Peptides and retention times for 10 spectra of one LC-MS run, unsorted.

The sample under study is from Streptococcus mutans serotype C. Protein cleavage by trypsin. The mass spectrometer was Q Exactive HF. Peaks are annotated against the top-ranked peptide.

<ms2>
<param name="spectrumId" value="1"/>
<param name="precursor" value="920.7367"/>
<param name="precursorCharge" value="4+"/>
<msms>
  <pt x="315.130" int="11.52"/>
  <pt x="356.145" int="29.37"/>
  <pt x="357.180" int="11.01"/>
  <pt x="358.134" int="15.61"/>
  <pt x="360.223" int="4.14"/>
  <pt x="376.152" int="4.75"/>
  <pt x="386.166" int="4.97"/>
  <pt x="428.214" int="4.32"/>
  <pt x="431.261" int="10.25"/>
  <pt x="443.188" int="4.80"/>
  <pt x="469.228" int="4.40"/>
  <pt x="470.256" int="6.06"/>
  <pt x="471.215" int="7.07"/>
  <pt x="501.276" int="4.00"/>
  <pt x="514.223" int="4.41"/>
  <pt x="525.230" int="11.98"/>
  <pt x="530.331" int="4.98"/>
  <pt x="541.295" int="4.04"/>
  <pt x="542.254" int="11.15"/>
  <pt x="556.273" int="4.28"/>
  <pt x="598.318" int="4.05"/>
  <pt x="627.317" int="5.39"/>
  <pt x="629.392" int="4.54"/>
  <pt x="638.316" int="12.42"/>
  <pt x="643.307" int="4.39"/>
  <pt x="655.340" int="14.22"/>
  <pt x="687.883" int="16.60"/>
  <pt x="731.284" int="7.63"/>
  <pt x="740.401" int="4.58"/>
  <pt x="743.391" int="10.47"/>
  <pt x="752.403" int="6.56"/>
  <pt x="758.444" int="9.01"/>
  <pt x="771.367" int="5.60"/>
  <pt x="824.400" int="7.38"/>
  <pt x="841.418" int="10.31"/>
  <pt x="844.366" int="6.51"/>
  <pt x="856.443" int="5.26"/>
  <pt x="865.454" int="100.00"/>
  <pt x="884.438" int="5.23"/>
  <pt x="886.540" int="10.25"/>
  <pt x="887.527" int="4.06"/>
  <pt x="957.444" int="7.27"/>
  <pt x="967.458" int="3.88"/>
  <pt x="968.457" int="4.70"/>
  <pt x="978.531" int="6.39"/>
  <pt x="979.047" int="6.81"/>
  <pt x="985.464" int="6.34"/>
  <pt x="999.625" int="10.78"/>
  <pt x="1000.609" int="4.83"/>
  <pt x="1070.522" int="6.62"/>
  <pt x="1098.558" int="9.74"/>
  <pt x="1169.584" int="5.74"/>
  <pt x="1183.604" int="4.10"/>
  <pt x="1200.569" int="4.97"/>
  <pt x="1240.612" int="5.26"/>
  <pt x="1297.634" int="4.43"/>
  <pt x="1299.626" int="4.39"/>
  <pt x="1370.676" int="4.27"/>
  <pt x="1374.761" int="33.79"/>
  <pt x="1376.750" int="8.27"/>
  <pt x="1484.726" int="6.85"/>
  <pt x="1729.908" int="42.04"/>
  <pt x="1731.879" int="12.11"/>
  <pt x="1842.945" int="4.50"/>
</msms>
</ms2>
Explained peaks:
ion	m/z
y3+ +NVK	360.223
y4+ +A	431.261
y5+ +V	530.331
y6+ +V	629.392
y7+ +E	758.444
y8+ +K	886.540
y9+ +I	999.625
y12+ +PYD	1374.761
y12++	687.883
y13++ +E	752.403
y15+ +PE	1729.908
y15++	865.454
y17++ +II	978.531
y26++	1376.750
b4+	358.134
b5+ +I	471.215
b6+ +A	542.254
b7+ +L	655.340
b8+ +W	841.418
b10+ +SG	985.464
b11+ +I	1098.558
b12+ +A	1169.584
b13+ +A	1240.612
b14+ +G	1297.634
y13-H2O++	743.391
y15-H2O++	856.443
b6-NH3+	525.230
b7-NH3+	638.316
b8-NH3+	824.400
b10-H2O+	967.458
b10-NH3+	968.457
int(ADQ)	315.130
int(PEE)	356.145
int(PYD)	376.152
int(ADQI)	428.214
int(IPEE)	469.228
int(DQII)	470.256
int(PEEPYD)	731.284
Peptide call: NAGDIALWSGIAAGADQIIIPEEPYDIKEVVANVK (prob. 99%)
Recorded at 136.6 min

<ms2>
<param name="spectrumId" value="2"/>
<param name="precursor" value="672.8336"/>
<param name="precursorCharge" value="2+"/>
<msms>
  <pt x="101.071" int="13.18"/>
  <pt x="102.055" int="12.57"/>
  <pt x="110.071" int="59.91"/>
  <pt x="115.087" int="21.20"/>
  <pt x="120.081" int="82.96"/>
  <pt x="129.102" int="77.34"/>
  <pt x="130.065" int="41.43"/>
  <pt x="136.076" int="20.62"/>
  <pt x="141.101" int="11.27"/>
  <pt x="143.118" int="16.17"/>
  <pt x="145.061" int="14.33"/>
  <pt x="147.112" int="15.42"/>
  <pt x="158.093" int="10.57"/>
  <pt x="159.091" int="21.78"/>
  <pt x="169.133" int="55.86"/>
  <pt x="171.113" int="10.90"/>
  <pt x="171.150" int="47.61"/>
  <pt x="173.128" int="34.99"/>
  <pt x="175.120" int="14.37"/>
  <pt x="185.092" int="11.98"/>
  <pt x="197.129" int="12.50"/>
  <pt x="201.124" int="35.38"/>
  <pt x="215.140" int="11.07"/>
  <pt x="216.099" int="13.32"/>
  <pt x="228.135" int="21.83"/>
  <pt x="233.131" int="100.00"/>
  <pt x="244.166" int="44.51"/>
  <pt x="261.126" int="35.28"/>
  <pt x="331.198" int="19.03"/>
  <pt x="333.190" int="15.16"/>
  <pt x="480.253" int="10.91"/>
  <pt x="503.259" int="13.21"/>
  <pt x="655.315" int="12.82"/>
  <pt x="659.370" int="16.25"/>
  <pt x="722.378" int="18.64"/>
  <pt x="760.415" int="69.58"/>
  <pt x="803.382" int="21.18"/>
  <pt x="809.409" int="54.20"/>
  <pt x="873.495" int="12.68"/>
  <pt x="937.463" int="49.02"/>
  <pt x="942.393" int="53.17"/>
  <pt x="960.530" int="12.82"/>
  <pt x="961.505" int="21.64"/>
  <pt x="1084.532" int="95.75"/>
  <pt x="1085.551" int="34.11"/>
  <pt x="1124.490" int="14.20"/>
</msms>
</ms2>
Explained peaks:
ion	m/z
y1+ +R	175.120
y3+ +TG	333.190
y4+ +F	480.253
y6+ +LE	722.378
y7+ +S	809.409
y8+ +Q	937.463
y9+ +F	1084.532
b2+ +M(+15.99)I	261.126
y1-NH3+	158.093
b2-CH4SO+	197.129
a2+	233.131
imm. Q	101.071
imm. E	102.055
imm. F	120.081
Peptide call: M(+15.99)IFQSLEFTGR (prob. 99%)
Recorded at 75.0 min

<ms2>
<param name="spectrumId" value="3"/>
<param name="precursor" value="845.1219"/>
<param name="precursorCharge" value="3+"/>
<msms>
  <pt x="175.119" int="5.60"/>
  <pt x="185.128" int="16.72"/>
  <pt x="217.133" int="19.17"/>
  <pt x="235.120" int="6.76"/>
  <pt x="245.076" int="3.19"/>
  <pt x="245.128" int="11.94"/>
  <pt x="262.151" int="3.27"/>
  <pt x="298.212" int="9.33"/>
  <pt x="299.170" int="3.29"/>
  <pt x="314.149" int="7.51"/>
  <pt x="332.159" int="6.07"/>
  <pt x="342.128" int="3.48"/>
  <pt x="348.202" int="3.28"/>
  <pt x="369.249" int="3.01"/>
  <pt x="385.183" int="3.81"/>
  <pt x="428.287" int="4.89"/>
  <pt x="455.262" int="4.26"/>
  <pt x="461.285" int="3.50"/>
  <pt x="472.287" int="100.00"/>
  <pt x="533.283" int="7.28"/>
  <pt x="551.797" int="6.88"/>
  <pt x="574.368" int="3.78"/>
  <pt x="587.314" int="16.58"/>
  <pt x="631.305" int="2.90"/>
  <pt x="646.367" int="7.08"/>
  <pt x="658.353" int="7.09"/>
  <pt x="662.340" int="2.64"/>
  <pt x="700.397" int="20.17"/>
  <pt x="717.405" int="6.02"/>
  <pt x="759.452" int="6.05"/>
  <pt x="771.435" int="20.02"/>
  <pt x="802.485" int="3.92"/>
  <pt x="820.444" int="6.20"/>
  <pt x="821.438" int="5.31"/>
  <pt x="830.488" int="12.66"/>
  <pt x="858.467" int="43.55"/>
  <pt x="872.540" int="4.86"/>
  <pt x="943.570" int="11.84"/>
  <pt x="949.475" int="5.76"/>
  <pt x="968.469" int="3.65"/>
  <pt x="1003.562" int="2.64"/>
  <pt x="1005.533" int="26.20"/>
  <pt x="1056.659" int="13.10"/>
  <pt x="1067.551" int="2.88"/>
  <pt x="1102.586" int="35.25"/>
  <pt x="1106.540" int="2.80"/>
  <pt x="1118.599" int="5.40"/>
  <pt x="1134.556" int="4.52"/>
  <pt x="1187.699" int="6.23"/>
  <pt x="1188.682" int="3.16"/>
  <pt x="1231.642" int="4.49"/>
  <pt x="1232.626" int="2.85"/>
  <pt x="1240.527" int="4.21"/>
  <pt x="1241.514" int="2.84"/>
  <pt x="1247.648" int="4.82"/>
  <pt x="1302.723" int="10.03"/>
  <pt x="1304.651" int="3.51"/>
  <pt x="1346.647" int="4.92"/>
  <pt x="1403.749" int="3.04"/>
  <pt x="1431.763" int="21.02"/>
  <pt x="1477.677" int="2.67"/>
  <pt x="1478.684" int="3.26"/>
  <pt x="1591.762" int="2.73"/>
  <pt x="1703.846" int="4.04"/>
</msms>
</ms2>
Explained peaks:
ion	m/z
y1+ +R	175.119
y2+ +S	262.151
y4+ +PI	472.287
y5+ +D	587.314
y6+ +L	700.397
y7+ +A	771.435
y8+ +S	858.467
y9+ +F	1005.533
y10+ +P	1102.586
y10++	551.797
y12+ +DE	1346.647
y22+++	821.438
b2+ +AI	185.128
b3+ +I	298.212
b4+ +A	369.249
b7+ +NPH	717.405
b8+ +I	830.488
b9+ +L	943.570
b10+ +L	1056.659
b11+ +M	1187.699
b12+ +D	1302.723
b13+ +E	1431.763
y4-NH3+	455.262
int(PF-CO)	217.133
int(PH)	235.120
int(DE)	245.076
int(PF)	245.128
int(IAN)	299.170
int(PFS-H2O)	314.149
int(PFS)	332.159
int(DEP)	342.128
int(PHI)	348.202
int(PHIL)	461.285
int(PHILL)	574.368
int(PFSALD)	631.305
Peptide call: AIIANPHILLMDEPFSALDPISR (prob. 99%)
Recorded at 117.4 min

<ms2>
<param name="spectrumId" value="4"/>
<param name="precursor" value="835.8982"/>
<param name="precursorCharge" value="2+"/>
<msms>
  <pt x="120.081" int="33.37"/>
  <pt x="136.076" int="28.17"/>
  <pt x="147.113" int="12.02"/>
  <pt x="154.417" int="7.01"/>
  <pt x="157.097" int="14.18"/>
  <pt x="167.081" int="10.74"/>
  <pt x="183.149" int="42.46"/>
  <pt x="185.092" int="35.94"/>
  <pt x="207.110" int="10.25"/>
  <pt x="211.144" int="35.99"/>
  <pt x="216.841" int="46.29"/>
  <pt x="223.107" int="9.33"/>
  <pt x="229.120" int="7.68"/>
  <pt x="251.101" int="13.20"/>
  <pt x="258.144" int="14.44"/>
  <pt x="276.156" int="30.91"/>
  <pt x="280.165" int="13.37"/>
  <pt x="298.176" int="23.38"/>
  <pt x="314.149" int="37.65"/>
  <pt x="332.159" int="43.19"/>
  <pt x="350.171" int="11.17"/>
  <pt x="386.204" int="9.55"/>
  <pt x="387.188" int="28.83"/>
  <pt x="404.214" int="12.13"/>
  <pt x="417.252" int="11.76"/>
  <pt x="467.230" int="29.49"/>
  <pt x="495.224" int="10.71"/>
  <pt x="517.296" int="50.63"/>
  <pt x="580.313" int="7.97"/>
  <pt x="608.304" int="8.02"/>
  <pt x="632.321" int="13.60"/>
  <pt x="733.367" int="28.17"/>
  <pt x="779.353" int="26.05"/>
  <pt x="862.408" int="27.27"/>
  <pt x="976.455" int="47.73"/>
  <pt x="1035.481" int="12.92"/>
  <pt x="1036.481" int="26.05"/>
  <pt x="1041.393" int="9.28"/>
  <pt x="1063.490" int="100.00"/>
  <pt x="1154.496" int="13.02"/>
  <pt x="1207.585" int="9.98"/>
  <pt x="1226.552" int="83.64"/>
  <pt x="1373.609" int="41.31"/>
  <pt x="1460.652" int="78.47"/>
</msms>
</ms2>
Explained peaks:
ion	m/z
y1+ +K	147.113
y2+ +E	276.156
y3+ +Q	404.214
y4+ +L	517.296
y5+ +D	632.321
y6+ +T	733.367
y7+ +E	862.408
y8+ +N	976.455
y9+ +S	1063.490
y10+ +Y	1226.552
y11+ +F	1373.609
y12+ +S	1460.652
y13++ +P	779.353
b2+ +LP	211.144
b3+ +S	298.176
b5+ +FY	608.304
b10+	1154.496
y2-H2O+	258.144
y3-H2O+	386.204
y3-NH3+	387.188
b3-H2O+	280.165
a2+	183.149
a5+	580.313
int(PS-CO)	157.097
int(PS-H2O)	167.081
int(PS)	185.092
int(YS-CO)	223.107
int(DL)	229.120
int(YS)	251.101
int(PSF-H2O)	314.149
int(PSF)	332.159
int(PSFY)	495.224
imm. F	120.081
imm. Y	136.076
Peptide call: LPSFYSNETDLQEK (prob. 99%)
Recorded at 64.1 min

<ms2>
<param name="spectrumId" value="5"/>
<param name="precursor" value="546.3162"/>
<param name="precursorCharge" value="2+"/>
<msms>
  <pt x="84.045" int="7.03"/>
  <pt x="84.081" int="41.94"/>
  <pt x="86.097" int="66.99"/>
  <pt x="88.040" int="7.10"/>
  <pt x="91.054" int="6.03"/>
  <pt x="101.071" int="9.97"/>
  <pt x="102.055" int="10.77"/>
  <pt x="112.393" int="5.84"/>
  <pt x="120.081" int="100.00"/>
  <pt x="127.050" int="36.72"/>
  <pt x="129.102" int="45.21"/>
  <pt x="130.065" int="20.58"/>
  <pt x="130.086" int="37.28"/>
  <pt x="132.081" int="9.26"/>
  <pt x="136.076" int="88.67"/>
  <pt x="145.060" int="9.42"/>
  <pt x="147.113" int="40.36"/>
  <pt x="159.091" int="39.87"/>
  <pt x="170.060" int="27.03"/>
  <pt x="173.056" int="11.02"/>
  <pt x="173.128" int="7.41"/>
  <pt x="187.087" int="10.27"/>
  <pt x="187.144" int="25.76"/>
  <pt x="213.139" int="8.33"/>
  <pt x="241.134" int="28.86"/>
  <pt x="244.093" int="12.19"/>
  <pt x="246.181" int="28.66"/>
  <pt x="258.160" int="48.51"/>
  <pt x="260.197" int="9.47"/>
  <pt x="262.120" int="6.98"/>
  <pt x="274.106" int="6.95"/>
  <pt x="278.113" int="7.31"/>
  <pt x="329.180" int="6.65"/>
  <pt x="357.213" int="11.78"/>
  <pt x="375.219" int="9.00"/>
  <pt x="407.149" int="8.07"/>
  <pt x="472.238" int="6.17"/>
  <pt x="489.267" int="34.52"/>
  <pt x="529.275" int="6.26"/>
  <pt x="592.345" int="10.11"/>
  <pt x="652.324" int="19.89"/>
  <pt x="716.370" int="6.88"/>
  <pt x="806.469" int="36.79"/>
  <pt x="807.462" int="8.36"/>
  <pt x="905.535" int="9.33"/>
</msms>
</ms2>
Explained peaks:
ion	m/z
y1+ +K	147.113
y2+ +L	260.197
y5+ +NFA	592.345
y7+ +TI	806.469
y8+ +V	905.535
y1-H2O+	129.102
y1-NH3+	130.086
a2+	258.160
int(NF)	262.120
int(TIN)	329.180
imm. K-NH3	84.081
imm. L/I	86.097
imm. F	120.081
imm. W	159.091
Peptide call: WVTINFALK (prob. 99%)
Recorded at 88.4 min

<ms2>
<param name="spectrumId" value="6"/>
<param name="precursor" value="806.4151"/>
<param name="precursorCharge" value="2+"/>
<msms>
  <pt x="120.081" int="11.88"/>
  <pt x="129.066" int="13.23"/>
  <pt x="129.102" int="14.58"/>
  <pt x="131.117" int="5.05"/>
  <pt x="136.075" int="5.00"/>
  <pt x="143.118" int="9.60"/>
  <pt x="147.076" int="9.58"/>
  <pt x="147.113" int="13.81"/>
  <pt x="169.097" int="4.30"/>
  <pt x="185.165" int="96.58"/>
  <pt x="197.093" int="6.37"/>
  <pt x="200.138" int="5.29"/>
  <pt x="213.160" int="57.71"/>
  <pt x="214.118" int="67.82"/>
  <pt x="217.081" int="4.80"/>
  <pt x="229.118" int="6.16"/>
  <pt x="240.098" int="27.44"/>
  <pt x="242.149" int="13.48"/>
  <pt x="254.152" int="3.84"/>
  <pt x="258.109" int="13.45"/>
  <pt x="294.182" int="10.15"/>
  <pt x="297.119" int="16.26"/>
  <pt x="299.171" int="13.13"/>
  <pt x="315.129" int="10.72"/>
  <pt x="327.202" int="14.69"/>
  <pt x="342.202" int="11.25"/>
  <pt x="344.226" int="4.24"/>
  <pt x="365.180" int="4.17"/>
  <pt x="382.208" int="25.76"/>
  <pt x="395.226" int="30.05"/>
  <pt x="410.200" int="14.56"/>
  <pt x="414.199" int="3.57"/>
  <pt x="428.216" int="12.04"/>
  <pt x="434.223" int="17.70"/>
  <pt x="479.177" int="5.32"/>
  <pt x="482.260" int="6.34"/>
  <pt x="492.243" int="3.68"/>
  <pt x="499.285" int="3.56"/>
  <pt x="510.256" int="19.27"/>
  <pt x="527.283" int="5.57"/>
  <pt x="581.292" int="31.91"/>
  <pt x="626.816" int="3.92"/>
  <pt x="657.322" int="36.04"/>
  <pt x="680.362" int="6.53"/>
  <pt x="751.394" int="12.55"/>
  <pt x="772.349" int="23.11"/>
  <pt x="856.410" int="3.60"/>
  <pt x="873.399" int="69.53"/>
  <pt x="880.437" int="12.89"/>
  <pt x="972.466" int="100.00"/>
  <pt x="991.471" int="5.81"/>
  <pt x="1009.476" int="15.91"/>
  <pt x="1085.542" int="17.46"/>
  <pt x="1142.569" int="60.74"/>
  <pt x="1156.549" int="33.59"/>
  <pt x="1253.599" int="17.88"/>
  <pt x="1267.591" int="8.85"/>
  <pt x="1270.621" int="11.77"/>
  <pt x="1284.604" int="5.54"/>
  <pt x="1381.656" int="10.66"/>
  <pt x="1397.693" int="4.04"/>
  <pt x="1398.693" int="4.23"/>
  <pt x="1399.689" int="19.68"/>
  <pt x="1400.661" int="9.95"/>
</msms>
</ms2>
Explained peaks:
ion	m/z
y1+ +K	147.113
y2+ +F	294.182
y3+ +T	395.226
y4+ +D	510.256
y5+ +F	657.322
y6+ +D	772.349
y7+ +T	873.399
y8+ +V	972.466
y9+ +I	1085.542
y10+ +G	1142.569
y11+ +Q	1270.621
b2+ +LV	213.160
b3+ +E	342.202
b5+ +QG	527.283
y1-H2O+	129.102
y4-H2O+	492.243
y11-NH3+	1253.599
y11-H2O++	626.816
y12-H2O+	1381.656
a2+	185.165
a5+	499.285
int(TD)	217.081
int(VE)	229.118
int(EQ-H2O)	240.098
int(EQ)	258.109
int(EQG-H2O)	297.119
int(QGI)	299.171
int(EQG)	315.129
int(VEQG)	414.199
int(EQGI)	428.216
int(TDFD)	479.177
imm. F	120.081
Peptide call: LVEQGIVTDFDTFK (prob. 99%)
Probably mixed in: VNLQFEEAVFGTEK, charge 2, m/z 805.91; its peaks: b2+ 214.118, b3+ 327.202, y4+ 434.223, y5+ 581.292, y6+ 680.362, y7+ 751.394, y8+ 880.437, y9+ 1009.476, y10+ 1156.549, y11+ 1284.604, y12+ 1397.693
Recorded at 88.9 min

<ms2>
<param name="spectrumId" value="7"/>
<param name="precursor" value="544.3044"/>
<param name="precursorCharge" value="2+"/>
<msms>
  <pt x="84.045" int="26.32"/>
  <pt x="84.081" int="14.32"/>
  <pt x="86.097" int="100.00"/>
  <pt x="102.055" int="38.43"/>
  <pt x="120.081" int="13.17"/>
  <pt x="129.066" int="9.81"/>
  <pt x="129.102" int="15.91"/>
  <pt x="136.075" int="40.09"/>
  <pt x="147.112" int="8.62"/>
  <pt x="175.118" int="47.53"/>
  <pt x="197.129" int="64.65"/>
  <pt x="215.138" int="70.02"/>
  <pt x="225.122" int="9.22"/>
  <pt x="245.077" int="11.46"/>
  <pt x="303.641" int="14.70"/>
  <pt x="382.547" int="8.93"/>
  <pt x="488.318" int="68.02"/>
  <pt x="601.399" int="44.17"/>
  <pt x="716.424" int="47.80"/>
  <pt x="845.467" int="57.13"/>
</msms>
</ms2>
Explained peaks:
ion	m/z
y1+ +R	175.118
y4+ +TLV	488.318
y5+ +I	601.399
y6+ +D	716.424
y7+ +E	845.467
b2-H2O+	225.122
a1+	102.055
a2+	215.138
int(ED)	245.077
imm. E-H2O	84.045
imm. L/I	86.097
Peptide call: EIEDITLVR (prob. 99%)
Recorded at 59.7 min

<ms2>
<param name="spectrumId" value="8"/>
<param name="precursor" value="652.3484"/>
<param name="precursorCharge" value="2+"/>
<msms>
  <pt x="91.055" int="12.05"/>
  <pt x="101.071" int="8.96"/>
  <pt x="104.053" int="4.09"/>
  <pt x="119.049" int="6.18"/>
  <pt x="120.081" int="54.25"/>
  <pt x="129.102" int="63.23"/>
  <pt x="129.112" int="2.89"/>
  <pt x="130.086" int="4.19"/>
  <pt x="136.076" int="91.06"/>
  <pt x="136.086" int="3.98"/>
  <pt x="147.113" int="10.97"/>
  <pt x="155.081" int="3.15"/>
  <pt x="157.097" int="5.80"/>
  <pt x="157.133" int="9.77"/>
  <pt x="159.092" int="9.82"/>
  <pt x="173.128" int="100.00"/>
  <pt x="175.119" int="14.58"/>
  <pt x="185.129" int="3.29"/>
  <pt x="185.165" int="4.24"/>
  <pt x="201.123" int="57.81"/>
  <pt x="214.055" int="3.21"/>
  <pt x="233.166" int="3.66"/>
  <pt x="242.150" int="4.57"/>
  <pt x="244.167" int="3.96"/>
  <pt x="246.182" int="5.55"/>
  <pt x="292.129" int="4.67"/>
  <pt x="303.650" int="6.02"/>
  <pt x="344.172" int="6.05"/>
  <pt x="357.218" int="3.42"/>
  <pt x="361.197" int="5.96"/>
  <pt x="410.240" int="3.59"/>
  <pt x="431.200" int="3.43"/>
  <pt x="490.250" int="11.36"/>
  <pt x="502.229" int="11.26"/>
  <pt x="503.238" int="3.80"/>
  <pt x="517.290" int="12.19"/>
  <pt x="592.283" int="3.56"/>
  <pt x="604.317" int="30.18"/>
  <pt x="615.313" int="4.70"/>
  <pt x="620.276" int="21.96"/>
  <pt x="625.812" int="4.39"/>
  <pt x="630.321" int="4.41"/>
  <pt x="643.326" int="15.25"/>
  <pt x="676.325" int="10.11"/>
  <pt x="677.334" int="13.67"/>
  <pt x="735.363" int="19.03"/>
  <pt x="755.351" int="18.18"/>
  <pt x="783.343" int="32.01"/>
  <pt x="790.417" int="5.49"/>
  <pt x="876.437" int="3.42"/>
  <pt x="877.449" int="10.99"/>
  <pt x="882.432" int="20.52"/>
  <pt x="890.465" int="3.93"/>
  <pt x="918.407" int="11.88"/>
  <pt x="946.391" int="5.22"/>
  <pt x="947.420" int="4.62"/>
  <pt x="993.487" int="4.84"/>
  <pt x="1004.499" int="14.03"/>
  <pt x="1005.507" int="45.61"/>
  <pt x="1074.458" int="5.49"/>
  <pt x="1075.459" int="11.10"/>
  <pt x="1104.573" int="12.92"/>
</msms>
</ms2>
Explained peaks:
ion	m/z
y1+ +K	147.113
y2+ +V	246.182
y4+ +DE	490.250
y5+ +W	676.325
y7+ +SI	876.437
y9+ +GA	1004.499
b2+ +SL	201.123
b4+ +VG	357.218
y1-H2O+	129.102
y1-NH3+	130.086
b5-H2O+	410.240
a2+	173.128
int(SIWD)	502.229
imm. W	159.092
Peptide call: SLVGASIWDEVK (prob. 99%)
Probably mixed in: RYENGYYQFMSGVWR, charge 3, m/z 652.63; its peaks: y1+ 175.119, y2+ 361.197, y4+ 517.290, y5+ 604.317, b5+ 620.276, y6+ 735.363, b6+ 783.343, y7+ 882.432, b8+ 1074.458
Recorded at 83.5 min

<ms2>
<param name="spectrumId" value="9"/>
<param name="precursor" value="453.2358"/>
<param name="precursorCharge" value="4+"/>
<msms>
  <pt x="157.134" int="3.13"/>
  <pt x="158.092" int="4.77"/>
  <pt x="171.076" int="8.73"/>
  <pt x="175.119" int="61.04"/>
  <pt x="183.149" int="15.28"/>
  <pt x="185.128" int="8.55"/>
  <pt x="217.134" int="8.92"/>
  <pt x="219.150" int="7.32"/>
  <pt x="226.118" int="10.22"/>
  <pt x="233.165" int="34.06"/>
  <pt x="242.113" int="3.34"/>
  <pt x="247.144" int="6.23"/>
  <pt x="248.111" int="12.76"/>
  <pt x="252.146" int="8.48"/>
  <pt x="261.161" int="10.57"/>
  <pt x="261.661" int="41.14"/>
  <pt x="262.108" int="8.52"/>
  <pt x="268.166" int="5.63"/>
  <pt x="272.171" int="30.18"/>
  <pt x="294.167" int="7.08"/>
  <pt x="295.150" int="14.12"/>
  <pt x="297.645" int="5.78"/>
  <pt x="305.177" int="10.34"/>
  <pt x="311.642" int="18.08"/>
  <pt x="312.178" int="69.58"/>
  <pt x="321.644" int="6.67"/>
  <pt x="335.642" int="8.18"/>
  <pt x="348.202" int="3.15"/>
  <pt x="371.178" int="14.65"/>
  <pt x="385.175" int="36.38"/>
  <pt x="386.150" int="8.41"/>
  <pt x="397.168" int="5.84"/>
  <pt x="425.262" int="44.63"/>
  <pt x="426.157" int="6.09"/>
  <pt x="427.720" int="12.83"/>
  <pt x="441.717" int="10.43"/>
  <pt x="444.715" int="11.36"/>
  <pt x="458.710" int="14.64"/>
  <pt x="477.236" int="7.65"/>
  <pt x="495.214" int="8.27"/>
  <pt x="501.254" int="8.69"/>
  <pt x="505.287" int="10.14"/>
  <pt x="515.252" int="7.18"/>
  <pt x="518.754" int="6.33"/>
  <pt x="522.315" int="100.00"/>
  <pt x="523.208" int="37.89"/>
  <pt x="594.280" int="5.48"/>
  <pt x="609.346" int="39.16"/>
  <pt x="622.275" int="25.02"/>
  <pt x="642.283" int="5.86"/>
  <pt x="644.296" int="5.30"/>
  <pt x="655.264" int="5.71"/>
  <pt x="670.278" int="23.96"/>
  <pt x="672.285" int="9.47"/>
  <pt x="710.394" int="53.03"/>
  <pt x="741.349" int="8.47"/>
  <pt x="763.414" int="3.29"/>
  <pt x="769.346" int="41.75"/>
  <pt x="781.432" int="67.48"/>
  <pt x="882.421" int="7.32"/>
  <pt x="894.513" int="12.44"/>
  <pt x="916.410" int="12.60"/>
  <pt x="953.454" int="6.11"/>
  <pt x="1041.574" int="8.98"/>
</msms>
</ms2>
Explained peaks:
ion	m/z
y1+ +R	175.119
y2+ +H	312.178
y3+ +I	425.262
y4+ +P	522.315
y4++	261.661
y5+ +S	609.346
y5++	305.177
y6+ +T	710.394
y7+ +A	781.432
y8+ +I	894.513
y9+ +F	1041.574
b5+	670.278
b5++	335.642
b6+ +V	769.346
b6++	385.175
b7+ +F	916.410
b7++	458.710
b8++ +I	515.252
y1-NH3+	158.092
y2-H2O+	294.167
y2-NH3+	295.150
y4-NH3+	505.287
y7-H2O+	763.414
a2+	217.134
a5+	642.283
a6+	741.349
int(IA-CO)	157.134
int(IA)	185.128
int(VF-CO)	219.150
int(PQ)	226.118
int(FI-CO)	233.165
int(VF)	247.144
int(FI)	261.161
int(PIH)	348.202
int(PQC(+57.02))	386.150
int(C(+57.02)HV)	397.168
int(QC(+57.02)H)	426.157
int(PQC(+57.02)H)	523.208
int(PQC(+57.02)HV)	622.275
Peptide call: FPQC(+57.02)HVFIATSPIHR (prob. 98%)
Recorded at 50.3 min

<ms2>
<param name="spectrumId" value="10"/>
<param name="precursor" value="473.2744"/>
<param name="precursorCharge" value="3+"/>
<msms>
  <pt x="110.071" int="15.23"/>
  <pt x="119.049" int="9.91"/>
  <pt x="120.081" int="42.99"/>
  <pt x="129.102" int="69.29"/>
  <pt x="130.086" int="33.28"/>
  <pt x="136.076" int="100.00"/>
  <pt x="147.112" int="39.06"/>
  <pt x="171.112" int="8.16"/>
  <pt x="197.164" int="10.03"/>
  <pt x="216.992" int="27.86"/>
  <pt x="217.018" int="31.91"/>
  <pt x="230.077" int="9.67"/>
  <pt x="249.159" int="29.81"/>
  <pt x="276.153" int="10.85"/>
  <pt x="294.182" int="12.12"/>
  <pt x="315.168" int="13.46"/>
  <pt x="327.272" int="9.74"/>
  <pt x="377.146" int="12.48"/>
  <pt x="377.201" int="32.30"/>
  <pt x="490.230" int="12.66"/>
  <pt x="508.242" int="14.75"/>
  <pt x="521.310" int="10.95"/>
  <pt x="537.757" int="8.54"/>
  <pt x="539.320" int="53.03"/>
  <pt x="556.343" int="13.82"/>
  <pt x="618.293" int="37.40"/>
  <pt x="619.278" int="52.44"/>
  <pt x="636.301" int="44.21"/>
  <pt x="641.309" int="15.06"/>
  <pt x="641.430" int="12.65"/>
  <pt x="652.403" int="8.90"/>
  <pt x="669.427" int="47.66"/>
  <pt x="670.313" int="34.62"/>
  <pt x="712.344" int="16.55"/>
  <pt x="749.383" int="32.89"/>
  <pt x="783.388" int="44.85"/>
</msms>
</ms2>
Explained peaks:
ion	m/z
y1+ +K	147.112
y2+ +E	276.153
y3+ +T	377.201
y4+ +M	508.242
y5+ +Q	636.301
y6+ +L	749.383
b5+	556.343
b6+ +L	669.427
b9++ +LQM	521.310
y1-H2O+	129.102
y1-NH3+	130.086
y4-H2O+	490.230
y5-H2O+	618.293
y5-NH3+	619.278
b5-NH3+	539.320
b6-NH3+	652.403
a3+	327.272
a6+	641.430
Peptide call: KIISNLLQMTEK (prob. 99%)
Recorded at 61.3 min